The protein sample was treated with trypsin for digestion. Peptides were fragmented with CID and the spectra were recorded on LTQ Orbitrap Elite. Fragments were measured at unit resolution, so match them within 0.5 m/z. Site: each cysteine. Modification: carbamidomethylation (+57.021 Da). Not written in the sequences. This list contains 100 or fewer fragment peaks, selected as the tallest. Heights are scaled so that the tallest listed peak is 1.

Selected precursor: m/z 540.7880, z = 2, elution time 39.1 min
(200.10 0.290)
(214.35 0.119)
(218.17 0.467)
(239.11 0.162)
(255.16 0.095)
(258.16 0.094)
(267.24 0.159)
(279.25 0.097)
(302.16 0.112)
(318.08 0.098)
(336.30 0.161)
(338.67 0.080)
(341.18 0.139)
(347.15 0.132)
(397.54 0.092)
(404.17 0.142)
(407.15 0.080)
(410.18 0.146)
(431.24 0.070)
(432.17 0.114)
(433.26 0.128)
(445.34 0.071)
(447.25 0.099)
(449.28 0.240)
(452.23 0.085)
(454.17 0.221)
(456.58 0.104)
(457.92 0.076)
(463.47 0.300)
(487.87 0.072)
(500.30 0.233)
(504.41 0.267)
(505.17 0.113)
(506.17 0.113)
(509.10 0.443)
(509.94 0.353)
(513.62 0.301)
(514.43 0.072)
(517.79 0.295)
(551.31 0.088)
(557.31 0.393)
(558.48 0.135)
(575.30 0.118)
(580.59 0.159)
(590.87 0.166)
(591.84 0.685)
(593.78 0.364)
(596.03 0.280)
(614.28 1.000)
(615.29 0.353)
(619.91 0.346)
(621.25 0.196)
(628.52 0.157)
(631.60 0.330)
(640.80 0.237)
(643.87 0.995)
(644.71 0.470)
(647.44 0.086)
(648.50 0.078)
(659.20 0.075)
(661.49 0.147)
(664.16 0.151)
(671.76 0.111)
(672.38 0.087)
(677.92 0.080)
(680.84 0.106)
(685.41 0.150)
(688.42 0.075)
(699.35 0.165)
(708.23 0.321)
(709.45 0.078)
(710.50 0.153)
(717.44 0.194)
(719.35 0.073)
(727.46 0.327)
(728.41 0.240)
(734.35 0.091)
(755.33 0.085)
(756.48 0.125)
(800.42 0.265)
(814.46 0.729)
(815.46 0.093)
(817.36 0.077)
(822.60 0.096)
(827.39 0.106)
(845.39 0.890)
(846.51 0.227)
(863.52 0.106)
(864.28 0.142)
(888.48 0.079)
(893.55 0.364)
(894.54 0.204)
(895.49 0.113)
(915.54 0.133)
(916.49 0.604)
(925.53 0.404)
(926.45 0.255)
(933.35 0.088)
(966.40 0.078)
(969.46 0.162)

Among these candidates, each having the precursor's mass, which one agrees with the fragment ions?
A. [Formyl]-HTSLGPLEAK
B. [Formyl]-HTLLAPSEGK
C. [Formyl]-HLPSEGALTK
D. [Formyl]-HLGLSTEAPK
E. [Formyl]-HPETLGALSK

A. For the b and y ions, the match counts are 14 for A, 5 for B, 6 for C, 5 for D and 5 for E.

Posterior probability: 90%
Assignments:
218.17	y2+
347.15	y3+
557.31	y5+
279.25	y5++
614.28	y6+
727.46	y7+
814.46	y8+
915.54	y9+
267.24	b2+
621.25	b6+
734.35	b7+
863.52	b8+
200.10	y2-H2O+
845.39	b8-H2O+
916.49	b9-H2O+
239.11	a2+
449.28	b4-H2O+ or y9-H2O++
558.48	y5+ M+1
615.29	y6+ M+1
815.46	y8+ M+1
846.51	b8-H2O+ M+1